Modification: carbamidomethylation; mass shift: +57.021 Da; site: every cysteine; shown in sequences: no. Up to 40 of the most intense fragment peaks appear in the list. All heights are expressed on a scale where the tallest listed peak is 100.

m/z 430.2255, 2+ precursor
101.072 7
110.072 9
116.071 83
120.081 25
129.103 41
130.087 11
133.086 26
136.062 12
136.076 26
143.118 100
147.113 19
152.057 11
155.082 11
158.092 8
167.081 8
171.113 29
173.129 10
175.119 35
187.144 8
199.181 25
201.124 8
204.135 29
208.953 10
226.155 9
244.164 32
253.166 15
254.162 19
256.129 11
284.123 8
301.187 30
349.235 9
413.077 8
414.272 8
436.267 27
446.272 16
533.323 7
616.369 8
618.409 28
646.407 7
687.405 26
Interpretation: KAFT(+79.97)KGK
How sure: 90%
Modified residues: phosphorylation on T4
Theoretical neutral mass: 858.4365 Da
Precursor error: -0.0 ppm
Explained intensity: 15%
Source protein: SET-3 (set-3, Q7SDP1)
Position in protein: 1170-1176
Order not shown by the fragments: K1-K5
Matched peaks:
m/z 147.113: y(1)
m/z 204.135: y(2)
m/z 129.103: y(1)-H2O
m/z 130.087: y(1)-NH3
m/z 120.081: F immonium

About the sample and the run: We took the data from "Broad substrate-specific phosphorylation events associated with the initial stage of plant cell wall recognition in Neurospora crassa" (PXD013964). The sample under study is from Neurospora crassa. The enzyme used for digestion was trypsin. Instrument of acquisition: Q Exactive.